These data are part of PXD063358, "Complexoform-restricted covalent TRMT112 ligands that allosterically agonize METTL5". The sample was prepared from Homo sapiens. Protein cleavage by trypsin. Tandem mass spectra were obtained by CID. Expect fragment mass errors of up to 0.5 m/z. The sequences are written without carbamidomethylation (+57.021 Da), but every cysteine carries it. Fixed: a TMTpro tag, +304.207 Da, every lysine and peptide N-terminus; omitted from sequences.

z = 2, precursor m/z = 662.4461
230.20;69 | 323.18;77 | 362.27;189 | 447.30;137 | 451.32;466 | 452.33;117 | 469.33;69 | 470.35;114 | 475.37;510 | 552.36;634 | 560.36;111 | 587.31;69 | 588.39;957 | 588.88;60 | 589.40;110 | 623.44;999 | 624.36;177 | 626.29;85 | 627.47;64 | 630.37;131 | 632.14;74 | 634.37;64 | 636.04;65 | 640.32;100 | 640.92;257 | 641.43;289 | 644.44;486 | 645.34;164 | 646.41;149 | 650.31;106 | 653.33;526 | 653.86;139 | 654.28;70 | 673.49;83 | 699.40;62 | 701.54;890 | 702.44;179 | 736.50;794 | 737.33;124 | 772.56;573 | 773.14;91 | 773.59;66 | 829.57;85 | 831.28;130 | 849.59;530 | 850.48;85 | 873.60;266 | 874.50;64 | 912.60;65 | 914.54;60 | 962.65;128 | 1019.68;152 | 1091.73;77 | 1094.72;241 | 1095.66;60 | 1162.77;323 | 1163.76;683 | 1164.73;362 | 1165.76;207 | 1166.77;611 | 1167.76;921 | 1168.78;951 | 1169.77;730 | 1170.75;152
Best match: GLLLATK 0.99
Modified residues: only the fixed ones
Mass error: -0.5 ppm
Share of listed intensity explained: 49%
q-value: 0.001
Taxon: Homo sapiens
Neutral mass: 1322.878 Da
Fragment ions:
230.20;69 "?" | 323.18;77 "?" | 362.27;189 "b1" | 447.30;137 "a2" | 451.32;466 "y1" | 452.33;117 "y1 iso1" | 469.33;69 "?" | 470.35;114 "?" | 475.37;510 "b2" | 552.36;634 "y2" | 560.36;111 "a3" | 587.31;69 "?" | 588.39;957 "b3" | 588.88;60 "?" | 589.40;110 "?" | 623.44;999 "y3" | 624.36;177 "y3 iso1" | 626.29;85 "?" | 627.47;64 "?" | 630.37;131 "?" | 632.14;74 "?" | 634.37;64 "?" | 636.04;65 "?" | 640.32;100 "?" | 640.92;257 "?" | 641.43;289 "?" | 644.44;486 "?" | 645.34;164 "?" | 646.41;149 "?" | 650.31;106 "?" | 653.33;526 "prec-H2O(2+)" | 653.86;139 "?" | 654.28;70 "?" | 673.49;83 "a4" | 699.40;62 "?" | 701.54;890 "b4" | 702.44;179 "b4 iso1" | 736.50;794 "y4" | 737.33;124 "y4 iso1" | 772.56;573 "b5" | 773.14;91 "?" | 773.59;66 "?" | 829.57;85 "?" | 831.28;130 "?" | 849.59;530 "y5" | 850.48;85 "y5 iso1" | 873.60;266 "b6" | 874.50;64 "b6 iso1" | 912.60;65 "?" | 914.54;60 "?" | 962.65;128 "y6" | 1019.68;152 "?" | 1091.73;77 "?" | 1094.72;241 "?" | 1095.66;60 "?" | 1162.77;323 "?" | 1163.76;683 "?" | 1164.73;362 "?" | 1165.76;207 "?" | 1166.77;611 "?" | 1167.76;921 "?" | 1168.78;951 "?" | 1169.77;730 "?" | 1170.75;152 "?"